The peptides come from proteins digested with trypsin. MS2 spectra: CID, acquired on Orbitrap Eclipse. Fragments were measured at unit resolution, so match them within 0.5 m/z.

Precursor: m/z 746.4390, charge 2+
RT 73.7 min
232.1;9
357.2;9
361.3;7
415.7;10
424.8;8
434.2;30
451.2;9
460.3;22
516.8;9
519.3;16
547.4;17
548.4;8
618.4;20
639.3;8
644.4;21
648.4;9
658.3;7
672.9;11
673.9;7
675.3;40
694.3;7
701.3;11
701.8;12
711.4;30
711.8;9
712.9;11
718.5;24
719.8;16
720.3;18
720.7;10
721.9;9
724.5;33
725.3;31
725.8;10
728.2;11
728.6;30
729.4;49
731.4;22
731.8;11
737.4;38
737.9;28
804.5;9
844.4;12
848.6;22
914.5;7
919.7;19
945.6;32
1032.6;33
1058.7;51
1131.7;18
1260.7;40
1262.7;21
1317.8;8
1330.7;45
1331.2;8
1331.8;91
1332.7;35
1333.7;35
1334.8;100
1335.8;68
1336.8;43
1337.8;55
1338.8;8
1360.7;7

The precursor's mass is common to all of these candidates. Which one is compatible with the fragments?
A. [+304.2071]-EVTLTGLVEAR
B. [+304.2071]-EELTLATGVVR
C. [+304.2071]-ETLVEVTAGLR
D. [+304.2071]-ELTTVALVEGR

D

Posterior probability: 0.99
Ion assignments: 232.1 -> y2 +GR | 361.3 -> y3 +E | 460.3 -> y4 +V | 644.4 -> y6 +AL | 844.4 -> y8 +TV | 945.6 -> y9 +T | 1058.7 -> y10 +L | 434.2 -> b1 +[+304.2071]-E | 547.4 -> b2 +L | 648.4 -> b3 +T | 848.6 -> b5 +TV | 919.7 -> b6 +A | 1032.6 -> b7 +L | 1131.7 -> b8 +V | 1260.7 -> b9 +E | 1317.8 -> b10 +G | 731.4 -> b4-H2O | 519.3 -> a2 | 737.4 -> precursor-H2O++